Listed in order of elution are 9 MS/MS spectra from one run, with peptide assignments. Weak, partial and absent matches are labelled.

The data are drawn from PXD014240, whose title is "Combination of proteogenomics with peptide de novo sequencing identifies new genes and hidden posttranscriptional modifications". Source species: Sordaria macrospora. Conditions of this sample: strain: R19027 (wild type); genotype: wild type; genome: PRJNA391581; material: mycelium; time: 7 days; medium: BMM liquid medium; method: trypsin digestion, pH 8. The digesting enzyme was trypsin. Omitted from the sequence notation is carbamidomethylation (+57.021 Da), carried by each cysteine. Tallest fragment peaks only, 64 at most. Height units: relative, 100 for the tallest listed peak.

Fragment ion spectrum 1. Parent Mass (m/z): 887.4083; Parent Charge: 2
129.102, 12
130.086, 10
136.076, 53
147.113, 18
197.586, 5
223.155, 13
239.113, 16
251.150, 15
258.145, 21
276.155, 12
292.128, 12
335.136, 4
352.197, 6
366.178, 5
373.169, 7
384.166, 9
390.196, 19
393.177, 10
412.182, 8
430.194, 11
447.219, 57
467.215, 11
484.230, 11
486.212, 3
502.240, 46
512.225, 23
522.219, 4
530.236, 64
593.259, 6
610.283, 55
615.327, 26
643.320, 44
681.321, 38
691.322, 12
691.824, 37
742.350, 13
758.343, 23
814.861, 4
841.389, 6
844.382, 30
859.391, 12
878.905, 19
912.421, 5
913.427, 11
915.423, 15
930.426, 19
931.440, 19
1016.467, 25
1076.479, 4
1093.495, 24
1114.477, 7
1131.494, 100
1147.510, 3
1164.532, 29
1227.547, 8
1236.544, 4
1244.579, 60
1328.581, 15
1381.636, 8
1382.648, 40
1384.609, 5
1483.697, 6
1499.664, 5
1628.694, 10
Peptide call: AGYTHIDTAYAYGNEK (prob. 99%)
Modified residues: none; Formula: C79H112N20O27; Theoretical neutral mass: 1772.8006 Da
Ions assigned: y1 = 147.113, y2 = 276.155, y3 = 390.196, y4 = 447.219, y5 = 610.283, y6 = 681.321, y7 = 844.382, y8 = 915.423, y9 = 1016.467, y10 = 1131.494, y11 = 1244.579, y12 = 1381.636, y12 2+ = 691.322, b3 = 292.128, b4 = 393.177, b5 = 530.236, b6 = 643.320, b7 = 758.343, b8 = 859.391, b9 = 930.426, b10 = 1093.495, b11 = 1164.532, b13 = 1384.609, y1-H2O = 129.102, y1-NH3 = 130.086, y2-H2O = 258.145, y3-NH3 = 373.169, y5-NH3 = 593.259, y10-NH3 = 1114.477, y11-NH3 = 1227.547, y14-NH3 2+ = 814.861, b5-H2O = 512.225, b8-H2O = 841.389, b9-H2O = 912.421, a5 = 502.240, a6 = 615.327, internal HI-CO = 223.155, internal TH = 239.113, internal HI = 251.150, internal YGN = 335.136, internal THI = 352.197, internal HID = 366.178, imm Y = 136.076

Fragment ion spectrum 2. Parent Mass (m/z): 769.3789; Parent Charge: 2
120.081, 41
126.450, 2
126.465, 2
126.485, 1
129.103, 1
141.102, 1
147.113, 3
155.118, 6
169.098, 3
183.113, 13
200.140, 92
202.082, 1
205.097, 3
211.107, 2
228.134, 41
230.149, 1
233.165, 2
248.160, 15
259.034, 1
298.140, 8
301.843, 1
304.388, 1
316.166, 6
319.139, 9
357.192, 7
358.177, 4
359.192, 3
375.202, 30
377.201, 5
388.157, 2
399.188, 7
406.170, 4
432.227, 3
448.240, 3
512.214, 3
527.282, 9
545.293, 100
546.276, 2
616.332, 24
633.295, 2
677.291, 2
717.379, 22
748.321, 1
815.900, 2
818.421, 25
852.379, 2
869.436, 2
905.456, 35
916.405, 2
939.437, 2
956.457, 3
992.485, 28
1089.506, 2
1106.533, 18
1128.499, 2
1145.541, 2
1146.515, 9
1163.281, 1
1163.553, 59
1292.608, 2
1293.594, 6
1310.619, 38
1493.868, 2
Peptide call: NLFGNSSTTAPAETK (prob. 99%)
Modified residues: none; Formula: C65H104N18O25; Theoretical neutral mass: 1536.7420 Da
Ions assigned: y1 = 147.113, y2 = 248.160, y3 = 377.201, y4 = 448.240, y5 = 545.293, y6 = 616.332, y7 = 717.379, y7 2+ = 359.192, y8 = 818.421, y9 = 905.456, y10 = 992.485, y11 = 1106.533, y12 = 1163.553, y13 = 1310.619, b2 = 228.134, b3 = 375.202, b4 = 432.227, b6 = 633.295, y1-H2O = 129.103, y2-H2O = 230.149, y5-H2O = 527.282, y11-NH3 = 1089.506, y12-H2O = 1145.541, y13-H2O = 1292.608, y13-NH3 = 1293.594, b2-NH3 = 211.107, b3-H2O = 357.192, b3-NH3 = 358.177, a2 = 200.140, internal AP-CO = 141.102, internal AP = 169.098, internal NS = 202.082, internal FG = 205.097, internal PAE = 298.140, internal FGN = 319.139, internal PAET = 399.188, internal FGNS = 406.170, imm F = 120.081

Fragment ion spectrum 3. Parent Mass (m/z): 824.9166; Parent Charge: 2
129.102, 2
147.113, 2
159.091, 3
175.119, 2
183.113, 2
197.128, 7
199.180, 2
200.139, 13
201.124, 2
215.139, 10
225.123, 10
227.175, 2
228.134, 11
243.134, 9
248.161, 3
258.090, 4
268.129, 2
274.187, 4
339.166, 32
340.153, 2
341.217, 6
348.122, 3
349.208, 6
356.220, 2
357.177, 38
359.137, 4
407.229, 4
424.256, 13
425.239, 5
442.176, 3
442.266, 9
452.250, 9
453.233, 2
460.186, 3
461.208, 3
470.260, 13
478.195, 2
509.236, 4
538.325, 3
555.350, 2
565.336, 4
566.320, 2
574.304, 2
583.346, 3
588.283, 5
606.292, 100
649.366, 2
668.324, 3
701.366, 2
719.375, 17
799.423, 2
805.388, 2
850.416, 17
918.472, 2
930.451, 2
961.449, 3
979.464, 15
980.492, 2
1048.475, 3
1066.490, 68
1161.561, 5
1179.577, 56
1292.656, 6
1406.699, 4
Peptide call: ELNILSEMLPCTTK (prob. 99%)
Modified residues: only the fixed ones; Formula: C70H121N17O24S2; Theoretical neutral mass: 1647.8212 Da
Ions assigned: y1 = 147.113, y2 = 248.161, y3 = 349.208, y4 = 509.236, y5 = 606.292, y6 = 719.375, y7 = 850.416, y8 = 979.464, y9 = 1066.490, y10 = 1179.577, y11 = 1292.656, y12 = 1406.699, b2 = 243.134, b3 = 357.177, b4 = 470.260, b5 = 583.346, b7 = 799.423, b8 = 930.451, y1-H2O = 129.102, y5-H2O = 588.283, y6-H2O = 701.366, y8-H2O = 961.449, y9-H2O = 1048.475, y10-H2O = 1161.561, b2-H2O = 225.123, b3-H2O = 339.166, b3-NH3 = 340.153, b4-H2O = 452.250, b4-NH3 = 453.233, b5-H2O = 565.336, b5-NH3 = 566.320, a2 = 215.139, a4 = 442.266, a5 = 555.350, internal LS-H2O = 183.113, internal IL-CO = 199.180, internal LN-CO = 200.139, internal LS = 201.124, internal IL = 227.175, internal LN = 228.134, internal PC = 258.090, internal LNI = 341.217, internal SEM = 348.122, internal PCT = 359.137, internal PCTT = 460.186, internal LSEM = 461.208

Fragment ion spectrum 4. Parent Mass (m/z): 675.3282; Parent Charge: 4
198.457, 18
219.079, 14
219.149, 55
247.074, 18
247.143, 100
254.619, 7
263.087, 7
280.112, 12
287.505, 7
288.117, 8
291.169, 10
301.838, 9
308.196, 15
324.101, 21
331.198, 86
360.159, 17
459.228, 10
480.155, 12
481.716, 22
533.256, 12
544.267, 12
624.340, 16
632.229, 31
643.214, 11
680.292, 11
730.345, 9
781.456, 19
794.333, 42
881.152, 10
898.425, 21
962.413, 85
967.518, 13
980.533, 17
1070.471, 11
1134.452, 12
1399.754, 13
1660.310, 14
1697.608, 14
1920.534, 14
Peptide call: VFLPPIGGLTVYCFGDPANM(ox)SDPSK (prob. 90%)
Modified residues: oxidation on M20; Formula: C122H184N28O37S2; Theoretical neutral mass: 2697.2819 Da
Ions assigned: y3 = 331.198, y5 = 533.256, y6 = 680.292, y7 = 794.333, y9 = 962.413, y9 2+ = 481.716, b2 = 247.143, b8 = 781.456, y9-CH4SO = 898.425, y11-CH4SO = 1070.471, b13-H2O = 1399.754, a2 = 219.149, internal LPP = 308.196, internal YC = 324.101, internal CFGD = 480.155, internal PANM(ox)SD = 632.229

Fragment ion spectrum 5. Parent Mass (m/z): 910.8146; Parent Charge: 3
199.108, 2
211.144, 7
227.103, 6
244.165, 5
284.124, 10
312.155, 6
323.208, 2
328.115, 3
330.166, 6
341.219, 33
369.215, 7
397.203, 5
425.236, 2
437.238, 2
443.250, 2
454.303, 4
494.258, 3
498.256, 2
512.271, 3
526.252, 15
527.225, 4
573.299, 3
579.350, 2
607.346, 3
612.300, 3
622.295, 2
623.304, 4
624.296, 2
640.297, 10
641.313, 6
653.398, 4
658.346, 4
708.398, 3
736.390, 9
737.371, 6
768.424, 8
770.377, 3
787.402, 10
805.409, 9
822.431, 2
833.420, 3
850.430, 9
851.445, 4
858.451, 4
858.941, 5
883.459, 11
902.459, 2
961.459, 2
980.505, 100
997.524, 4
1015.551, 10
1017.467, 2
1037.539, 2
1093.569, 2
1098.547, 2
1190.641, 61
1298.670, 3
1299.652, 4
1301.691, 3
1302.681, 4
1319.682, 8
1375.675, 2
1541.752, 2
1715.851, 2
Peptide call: ESLLSQFPLPEGIEPIPDDAQLPPK (prob. 99%)
Modified residues: none; Formula: C125H196N28O40; Theoretical neutral mass: 2729.4164 Da
Ions assigned: y2 = 244.165, y3 = 341.219, y4 = 454.303, y6 = 653.398, y7 = 768.424, y8 = 883.459, y9 = 980.505, y11 = 1190.641, y12 = 1319.682, y16 2+ = 858.451, b3 = 330.166, b4 = 443.250, b6 = 658.346, b7 = 805.409, b8 = 902.459, b9 = 1015.551, b12 = 1298.670, y3-H2O = 323.208, y14-H2O 2+ = 736.390, b3-H2O = 312.155, b4-H2O = 425.236, b5-H2O = 512.271, b6-NH3 = 641.313, b7-H2O = 787.402, b9-H2O = 997.524, internal PE-CO = 199.108, internal PL = 211.144, internal PE = 227.103, internal PEG = 284.124, internal PDD = 328.115, internal PLPE = 437.238, internal PLPEG = 494.258, internal PEGIE = 526.252, internal PLPEGI = 607.346, internal PEGIEP = 623.304, internal PDDAQL = 640.297

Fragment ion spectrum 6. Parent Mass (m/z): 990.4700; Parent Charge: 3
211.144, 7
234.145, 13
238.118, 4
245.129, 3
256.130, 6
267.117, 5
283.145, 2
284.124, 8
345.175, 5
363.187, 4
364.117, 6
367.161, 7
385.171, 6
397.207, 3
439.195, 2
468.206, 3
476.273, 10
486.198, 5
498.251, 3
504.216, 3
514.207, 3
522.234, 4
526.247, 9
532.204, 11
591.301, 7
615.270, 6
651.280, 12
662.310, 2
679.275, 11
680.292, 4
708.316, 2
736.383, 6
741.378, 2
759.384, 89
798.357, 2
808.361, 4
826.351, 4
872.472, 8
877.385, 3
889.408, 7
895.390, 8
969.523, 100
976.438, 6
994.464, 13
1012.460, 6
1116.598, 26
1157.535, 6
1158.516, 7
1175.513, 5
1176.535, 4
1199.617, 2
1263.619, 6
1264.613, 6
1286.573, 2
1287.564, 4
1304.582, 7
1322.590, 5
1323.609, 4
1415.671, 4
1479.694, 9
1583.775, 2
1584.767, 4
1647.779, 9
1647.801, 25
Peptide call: QSASFFGTSVYFPASEM(ox)FPLPADLESK (prob. 90%)
Modified residues: oxidation on M17; Formula: C137H197N29O43S; Theoretical neutral mass: 2968.3841 Da
Ions assigned: y2 = 234.145, y3 = 363.187, y4 = 476.273, y5 = 591.301, y7 = 759.384, y8 = 872.472, y9 = 969.523, y10 = 1116.598, y11 = 1263.619, y13 = 1479.694, y15 = 1647.801, b10 = 1012.460, b12 = 1322.590, y3-H2O = 345.175, y7-H2O = 741.378, y16-NH3 2+ = 889.408, b5-NH3 = 504.216, b6-NH3 = 651.280, b8-H2O = 808.361, b9-H2O = 895.390, b10-H2O = 994.464, b11-H2O = 1157.535, b11-NH3 = 1158.516, b12-H2O = 1304.582, internal PL = 211.144, internal PAS-H2O = 238.118, internal FP = 245.129, internal PAS = 256.130, internal PAD = 284.124, internal SEM(ox) = 364.117, internal PASE = 385.171, internal LPAD = 397.207, internal SFFG = 439.195, internal PADLE = 526.247, internal PASEM(ox) = 532.204, internal PASEM(ox)F = 679.275, y11 isotope = 1264.613

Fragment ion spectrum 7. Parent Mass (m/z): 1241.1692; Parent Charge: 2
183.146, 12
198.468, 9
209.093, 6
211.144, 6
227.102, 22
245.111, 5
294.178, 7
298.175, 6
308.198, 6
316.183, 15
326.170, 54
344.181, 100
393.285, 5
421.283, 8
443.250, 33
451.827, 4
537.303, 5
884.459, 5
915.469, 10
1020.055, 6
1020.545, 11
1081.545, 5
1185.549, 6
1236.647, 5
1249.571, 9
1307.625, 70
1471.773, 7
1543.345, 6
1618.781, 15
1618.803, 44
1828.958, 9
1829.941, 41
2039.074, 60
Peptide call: (ac)-TTVVPLPLPTLPEGWTAEKDFK (prob. 90%)
Modified residues: acetylation on the N-terminus; Formula: C117H181N25O34; Theoretical neutral mass: 2480.3203 Da
Ions assigned: y2 = 294.178, y4 = 537.303, y9 = 1081.545, y11 = 1307.625, y14 = 1618.803, y16 = 1828.958, y18 = 2039.074, y18 2+ = 1020.055, b2 = 245.111, b3 = 344.181, b4 = 443.250, b2-H2O = 227.102, b3-H2O = 326.170, a3 = 316.183, internal PL = 211.144, internal PLP = 308.198, internal PLPL = 421.283

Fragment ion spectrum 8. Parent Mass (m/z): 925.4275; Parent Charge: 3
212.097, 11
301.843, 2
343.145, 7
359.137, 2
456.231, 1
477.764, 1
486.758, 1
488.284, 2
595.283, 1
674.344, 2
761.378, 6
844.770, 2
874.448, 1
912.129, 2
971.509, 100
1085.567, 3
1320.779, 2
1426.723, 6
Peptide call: DTNSYSFM(ox)WSIPNMIPLSADEIAR (prob. 80%); or DTNSYSFMWSIPNM(ox)IPLSADEIAR (prob. 5%)
Positional isomers that this scan does not fully resolve.
Ions assigned for the leading candidate: y4 = 488.284, y6 = 674.344, y7 = 761.378, y8 = 874.448, y9 = 971.509, y13 = 1426.723

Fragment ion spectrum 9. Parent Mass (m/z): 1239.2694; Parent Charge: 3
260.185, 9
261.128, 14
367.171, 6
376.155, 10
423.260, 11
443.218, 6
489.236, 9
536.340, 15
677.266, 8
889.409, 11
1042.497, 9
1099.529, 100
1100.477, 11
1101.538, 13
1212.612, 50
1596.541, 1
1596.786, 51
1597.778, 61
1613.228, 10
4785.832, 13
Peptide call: M(ox)LDIQSGQSTLLVDDLSASEPTWIGDDEFLYLK (prob. 90%)
Modified residues: oxidation on M1; Formula: C165H255N37O58S; Theoretical neutral mass: 3714.7862 Da
Ions assigned: y3 = 423.260, y4 = 536.340, y8 = 1042.497, y9 = 1099.529, y10 = 1212.612, y13 = 1596.786, b2 = 261.128, b3 = 376.155, b4 = 489.236, b8 = 889.409, y13 isotope = 1597.778